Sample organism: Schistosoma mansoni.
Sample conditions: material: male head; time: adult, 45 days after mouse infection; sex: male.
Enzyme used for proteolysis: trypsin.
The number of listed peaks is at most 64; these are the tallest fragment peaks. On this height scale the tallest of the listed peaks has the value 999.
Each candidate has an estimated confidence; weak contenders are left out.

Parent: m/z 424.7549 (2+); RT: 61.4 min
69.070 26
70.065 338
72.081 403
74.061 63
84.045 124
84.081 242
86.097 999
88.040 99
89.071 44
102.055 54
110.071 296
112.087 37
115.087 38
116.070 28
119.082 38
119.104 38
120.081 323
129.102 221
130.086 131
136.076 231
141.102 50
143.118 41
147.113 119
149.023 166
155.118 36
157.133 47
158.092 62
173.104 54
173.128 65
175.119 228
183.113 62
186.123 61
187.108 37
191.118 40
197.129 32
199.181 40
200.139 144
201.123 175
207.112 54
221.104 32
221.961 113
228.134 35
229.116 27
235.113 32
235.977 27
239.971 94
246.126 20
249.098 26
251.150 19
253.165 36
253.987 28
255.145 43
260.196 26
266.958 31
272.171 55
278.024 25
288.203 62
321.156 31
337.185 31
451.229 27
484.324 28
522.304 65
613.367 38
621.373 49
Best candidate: NLVALYR (80%)
Precursor neutral mass: 847.495 Da
Ion assignments: 72.081 -> imm V | 86.097 -> imm L/I | 112.087 -> imm R-NH3 | 136.076 -> imm Y | 158.092 -> y1-NH3 | 175.119 -> y1 | 200.139 -> a2 | 228.134 -> b2 | 321.156 -> y2-NH3 | 522.304 -> y4 | 621.373 -> y5